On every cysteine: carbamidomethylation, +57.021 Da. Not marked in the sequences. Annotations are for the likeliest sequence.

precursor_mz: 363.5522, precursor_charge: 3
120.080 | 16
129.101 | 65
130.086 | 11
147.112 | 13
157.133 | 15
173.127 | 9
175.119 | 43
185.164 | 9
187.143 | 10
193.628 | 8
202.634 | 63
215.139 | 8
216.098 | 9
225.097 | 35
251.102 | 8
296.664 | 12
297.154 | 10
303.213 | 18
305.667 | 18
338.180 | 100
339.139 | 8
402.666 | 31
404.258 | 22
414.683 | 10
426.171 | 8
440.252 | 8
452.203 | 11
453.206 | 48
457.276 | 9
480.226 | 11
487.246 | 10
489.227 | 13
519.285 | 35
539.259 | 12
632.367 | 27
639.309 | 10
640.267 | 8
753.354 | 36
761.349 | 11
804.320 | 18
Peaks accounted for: 175.12 is y1; 193.63 is y3-18(2+); 202.63 is y3(2+); 303.21 is y2; 404.26 is y3; 440.25 is b4-17; 457.28 is b4; 519.29 is y4; 632.37 is y5
Best candidate: KNTLLDTKR 0.99
Precursor mass error: -0.2 ppm; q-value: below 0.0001; From protein: GBD/FH3 domain-containing protein (frl-1, A0A7R9SVK3); Residues: 782-790; Taxon: Caenorhabditis elegans; Residues whose order the peaks leave open: K1-L4

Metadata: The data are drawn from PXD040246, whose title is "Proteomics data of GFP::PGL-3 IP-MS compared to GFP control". The sample originates from Caenorhabditis elegans. Recorded for this sample: material: embryos; treatment: heat stress (26 °C); extract: GFP-Trap immunoprecipitation. Protease for the digest: trypsin. For these measurements the instrument was Orbitrap Exploris 480 and fragmentation was done by HCD.